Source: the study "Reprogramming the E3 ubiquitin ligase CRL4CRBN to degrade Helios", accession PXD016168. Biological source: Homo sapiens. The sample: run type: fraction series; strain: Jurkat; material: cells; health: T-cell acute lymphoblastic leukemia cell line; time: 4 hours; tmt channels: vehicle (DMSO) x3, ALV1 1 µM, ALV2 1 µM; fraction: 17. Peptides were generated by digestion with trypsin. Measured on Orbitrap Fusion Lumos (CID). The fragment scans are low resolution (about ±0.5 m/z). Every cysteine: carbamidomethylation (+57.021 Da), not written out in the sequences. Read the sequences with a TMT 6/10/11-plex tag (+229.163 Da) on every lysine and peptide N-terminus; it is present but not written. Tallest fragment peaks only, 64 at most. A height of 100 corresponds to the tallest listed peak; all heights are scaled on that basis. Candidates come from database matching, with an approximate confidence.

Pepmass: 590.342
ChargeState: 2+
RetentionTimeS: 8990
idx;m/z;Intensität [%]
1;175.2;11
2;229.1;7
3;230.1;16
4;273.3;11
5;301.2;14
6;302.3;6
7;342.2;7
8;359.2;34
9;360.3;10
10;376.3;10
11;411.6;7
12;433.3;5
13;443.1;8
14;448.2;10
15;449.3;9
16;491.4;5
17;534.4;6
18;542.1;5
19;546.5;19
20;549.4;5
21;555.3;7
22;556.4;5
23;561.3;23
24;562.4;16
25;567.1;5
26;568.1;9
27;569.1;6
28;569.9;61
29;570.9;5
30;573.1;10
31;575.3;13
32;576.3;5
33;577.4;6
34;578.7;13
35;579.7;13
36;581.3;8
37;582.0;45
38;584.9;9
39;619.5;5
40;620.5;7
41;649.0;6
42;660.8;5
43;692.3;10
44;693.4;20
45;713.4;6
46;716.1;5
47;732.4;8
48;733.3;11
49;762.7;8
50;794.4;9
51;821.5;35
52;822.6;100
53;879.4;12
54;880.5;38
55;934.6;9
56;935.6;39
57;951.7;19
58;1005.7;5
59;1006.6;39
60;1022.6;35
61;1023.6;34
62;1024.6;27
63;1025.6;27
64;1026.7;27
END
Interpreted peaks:
y1: 175.2
y3: 359.2
y6: 732.4
y7: 879.4
b1: 301.2
b2: 448.2
b3: 561.3
b4: 692.3
b5: 821.5
b6: 934.6
y2-NH3: 229.1
y3-NH3: 342.2
a1: 273.3
p-H2O^2+: 581.3
y3 M+1: 360.3
Interpretation: AFLMELAR
Reliability: 99%
Chemical formula: C51[13C]4H91N12[15N]O13S; Calculated mass: 1178.6685 Da; Explained intensity: 21%; Cleavages seen: 7 of 7; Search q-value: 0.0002; Taxon: Homo sapiens